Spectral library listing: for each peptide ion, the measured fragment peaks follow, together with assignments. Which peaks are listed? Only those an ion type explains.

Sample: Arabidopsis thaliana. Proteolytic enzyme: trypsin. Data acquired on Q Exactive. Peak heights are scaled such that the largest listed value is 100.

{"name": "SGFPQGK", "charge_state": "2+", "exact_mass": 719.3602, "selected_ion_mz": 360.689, "moz": [120.082, 129.103, 130.087, 145.062, 147.113, 186.089, 186.125, 198.125, 204.135, 226.120, 274.121, 283.142, 314.186, 315.166, 332.195, 411.236, 412.223, 429.247, 576.317, 633.337], "rel": [100, 16, 20, 7, 58, 1, 1, 5, 11, 23, 1, 5, 5, 9, 7, 4, 2, 55, 5, 5], "annotation": ["imm F", "y1-H2O", "y1-NH3", "b2", "y1", "int(QG)", "y2-H2O", "int(PQ-CO)", "y2", "int(PQ)", "b3-H2O", "int(PQG)", "y3-H2O", "y3-NH3", "y3", "y4-H2O", "y4-NH3", "y4", "y5", "y6"]}
ID confidence: 0.99

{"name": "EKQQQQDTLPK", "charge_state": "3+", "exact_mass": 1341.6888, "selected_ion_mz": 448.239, "moz": [129.103, 130.087, 147.114, 226.156, 240.138, 244.167, 257.125, 357.254, 368.198, 458.297, 496.254, 513.281, 573.327, 624.310, 684.360, 701.385], "rel": [52, 12, 27, 18, 19, 100, 4, 8, 11, 13, 13, 9, 16, 7, 9, 6], "annotation": ["y1-H2O", "y1-NH3", "y1", "y2-H2O", "b2-H2O", "y2", "int(QQ)", "y3", "b3-H2O", "y4", "b4-H2O", "int(KQQQ)", "y5", "b5-H2O", "y6-NH3", "y6"]}
ID confidence: 0.99

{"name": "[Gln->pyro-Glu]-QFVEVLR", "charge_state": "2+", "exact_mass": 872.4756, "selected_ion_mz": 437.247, "moz": [120.082, 158.093, 175.120, 231.114, 288.204, 387.273, 498.307, 516.316, 615.381], "rel": [100, 17, 97, 14, 28, 29, 15, 58, 11], "annotation": ["imm F", "y1-NH3", "y1", "a2", "y2", "y3", "y4-H2O", "y4", "y5"]}
ID confidence: 0.99